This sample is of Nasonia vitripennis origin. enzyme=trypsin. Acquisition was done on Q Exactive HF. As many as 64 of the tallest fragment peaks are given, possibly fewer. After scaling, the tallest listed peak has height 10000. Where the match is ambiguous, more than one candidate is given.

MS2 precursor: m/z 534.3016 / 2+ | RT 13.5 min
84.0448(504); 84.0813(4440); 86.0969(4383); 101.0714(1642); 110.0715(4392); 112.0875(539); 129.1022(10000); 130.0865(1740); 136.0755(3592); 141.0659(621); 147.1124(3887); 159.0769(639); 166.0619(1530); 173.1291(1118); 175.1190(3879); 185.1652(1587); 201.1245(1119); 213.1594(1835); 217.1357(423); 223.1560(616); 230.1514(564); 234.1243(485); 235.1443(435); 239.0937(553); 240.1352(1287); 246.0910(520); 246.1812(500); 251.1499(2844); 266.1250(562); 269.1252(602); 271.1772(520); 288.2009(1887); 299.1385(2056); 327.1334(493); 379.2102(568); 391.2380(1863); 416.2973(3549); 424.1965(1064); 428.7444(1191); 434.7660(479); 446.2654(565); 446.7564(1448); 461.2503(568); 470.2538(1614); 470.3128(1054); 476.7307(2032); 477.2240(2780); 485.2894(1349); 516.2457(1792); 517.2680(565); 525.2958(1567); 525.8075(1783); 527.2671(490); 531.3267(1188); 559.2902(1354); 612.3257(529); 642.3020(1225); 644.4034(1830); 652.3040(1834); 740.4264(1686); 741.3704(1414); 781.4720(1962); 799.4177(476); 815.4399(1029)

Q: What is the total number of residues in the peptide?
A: Length: 9 residues.

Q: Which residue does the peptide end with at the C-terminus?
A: K, lysine.

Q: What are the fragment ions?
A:
m/z 84.04: imm(Q-NH3)
m/z 84.08: imm(K-NH3)
m/z 86.10: imm(L/I)
m/z 101.07: imm(Q)
m/z 110.07: imm(H)
m/z 112.09: imm(R-NH3)
m/z 129.10: y1-H2O+
m/z 130.09: y1-NH3+
m/z 141.07: b2-H2O+
m/z 147.11: y1+
m/z 159.08: b2+
m/z 269.13: b3-H2O+
m/z 379.21: internal QHL
m/z 391.24: y6++
m/z 416.30: y3+
m/z 424.20: b4+
m/z 446.27: y7-H2O++
m/z 446.76: y7-NH3++
m/z 461.25: b8++
m/z 525.30: parent-H2O++
m/z 531.33: y4+
m/z 644.40: y5+
m/z 652.30: b6+
m/z 781.47: y6+

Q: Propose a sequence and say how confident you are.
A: GTQHLDLRK
Reliability: near certain, 99%

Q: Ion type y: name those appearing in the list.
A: y1, y3, y4, y5 and y6.